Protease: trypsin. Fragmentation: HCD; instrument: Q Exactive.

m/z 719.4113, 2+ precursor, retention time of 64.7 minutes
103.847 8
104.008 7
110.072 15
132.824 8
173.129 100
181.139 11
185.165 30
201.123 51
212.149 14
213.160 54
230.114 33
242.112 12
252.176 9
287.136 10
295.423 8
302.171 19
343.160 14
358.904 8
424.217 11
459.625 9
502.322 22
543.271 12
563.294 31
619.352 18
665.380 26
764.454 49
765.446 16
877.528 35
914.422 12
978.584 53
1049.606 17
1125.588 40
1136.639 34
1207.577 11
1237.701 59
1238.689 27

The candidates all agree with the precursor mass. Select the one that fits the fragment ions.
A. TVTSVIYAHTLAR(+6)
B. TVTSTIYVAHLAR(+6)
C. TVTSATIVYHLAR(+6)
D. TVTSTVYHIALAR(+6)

C

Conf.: firm, 99%
Peaks accounted for: y_1 +R(+6) 181.139, y_2 +A 252.176, y_4 +HL 502.322, y_5 +Y 665.380, y_6 +V 764.454, y_7 +I 877.528, y_8 +T 978.584, y_9 +A 1049.606, y_10 +S 1136.639, y_11 +T 1237.701, y_11++ 619.352, b_2 +TV 201.123, b_3 +T 302.171, b_6-H2O 543.271, a_2 173.129, internal-IV-CO 185.165, internal-IV 213.160, immonium H 110.072